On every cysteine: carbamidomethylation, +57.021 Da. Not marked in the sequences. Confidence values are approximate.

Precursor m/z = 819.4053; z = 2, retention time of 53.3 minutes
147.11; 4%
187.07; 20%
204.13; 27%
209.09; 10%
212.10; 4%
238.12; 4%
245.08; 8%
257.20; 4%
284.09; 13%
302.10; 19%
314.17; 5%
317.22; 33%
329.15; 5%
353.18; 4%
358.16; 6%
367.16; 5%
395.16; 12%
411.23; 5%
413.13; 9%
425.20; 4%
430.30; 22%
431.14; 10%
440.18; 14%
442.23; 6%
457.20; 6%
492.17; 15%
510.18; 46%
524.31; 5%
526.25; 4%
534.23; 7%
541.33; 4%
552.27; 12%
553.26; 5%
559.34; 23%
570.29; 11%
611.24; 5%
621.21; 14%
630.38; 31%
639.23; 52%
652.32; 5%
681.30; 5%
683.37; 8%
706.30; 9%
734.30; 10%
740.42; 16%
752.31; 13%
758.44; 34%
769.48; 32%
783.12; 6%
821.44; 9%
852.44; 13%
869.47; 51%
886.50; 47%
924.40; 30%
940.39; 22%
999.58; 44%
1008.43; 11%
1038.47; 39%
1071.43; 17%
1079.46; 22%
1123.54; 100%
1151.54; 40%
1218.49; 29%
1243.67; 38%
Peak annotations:
639.23: b6
869.47: y8-NH3
886.50: y8
510.18: b5
999.58: y9
758.44: y7
317.22: y3
630.38: y6
204.13: y2
559.34: y5
430.30: y4
1079.46: b10
187.07: GE internal
302.10: GED internal
492.17: b5-H2O
621.21: b6-H2O
752.31: b7
284.09: GED-H2O internal
1008.43: b9
734.30: b7-H2O
209.09: b2
431.14: GEDE internal
245.08: ED internal
457.20: QQAE internal
442.23: QAEI internal
358.16: DEL internal
329.15: QAE internal
314.17: AEI internal
147.11: y1
541.33: y5-H2O
238.12: a3
Best candidate: (-17.03)-QPGEDELQQAEILGK
Estimated confidence: very strong
Modifications: cyclisation to pyroglutamate on the N-terminus
Intensity explained: 54%
Measured neutral mass: 1636.796 Da
Order not shown by the fragments: Q1-P2, G3-D5

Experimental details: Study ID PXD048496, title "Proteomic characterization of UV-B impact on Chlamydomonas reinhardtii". The biological source of the sample is Chlamydomonas reinhardtii. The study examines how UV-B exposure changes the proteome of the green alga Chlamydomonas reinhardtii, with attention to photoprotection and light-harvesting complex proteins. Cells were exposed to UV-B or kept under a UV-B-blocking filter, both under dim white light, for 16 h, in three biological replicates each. Recorded for this sample: material: cells, membrane-enriched pellet; treatment: UV-B; time: 16 h; medium: High Salt Medium. Digestion of the proteins employed trypsin. Recorded on Q Exactive HF.